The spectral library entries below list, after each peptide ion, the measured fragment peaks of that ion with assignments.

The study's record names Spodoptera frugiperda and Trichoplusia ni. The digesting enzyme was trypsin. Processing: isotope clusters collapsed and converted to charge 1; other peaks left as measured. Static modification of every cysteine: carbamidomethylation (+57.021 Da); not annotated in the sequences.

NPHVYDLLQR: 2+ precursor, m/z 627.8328
110.072 : 100 <immonium H>
120.081 : 23
129.102 : 12
136.076 : 18 <immonium Y>
141.102 : 10
147.113 : 12
169.097 : 11
171.113 : 9
175.119 : 42 <y1>
186.124 : 60
195.076 : 13 <b2-NH3>
199.108 : 10
199.181 : 41 <LL-CO internal>
209.140 : 82 <HV-CO internal>
217.134 : 32
227.103 : 11
227.175 : 16 <LL internal>
232.140 : 32
235.120 : 17 <PH internal>
237.135 : 46 <HV internal>
245.128 : 34
314.125 : 11
315.107 : 14
331.151 : 21 <b3-H2O>
332.132 : 12 <b3-NH3>
349.162 : 10 <b3>
357.249 : 17
358.213 : 20
529.346 : 50 <y4>
585.273 : 29
644.373 : 13 <y5>
684.343 : 24
779.412 : 14
797.427 : 35
807.436 : 95 <y6>
906.504 : 74 <y7>
944.495 : 19
1030.445 : 12
1041.550 : 55
1043.564 : 32 <y8>
Probability correct: 99%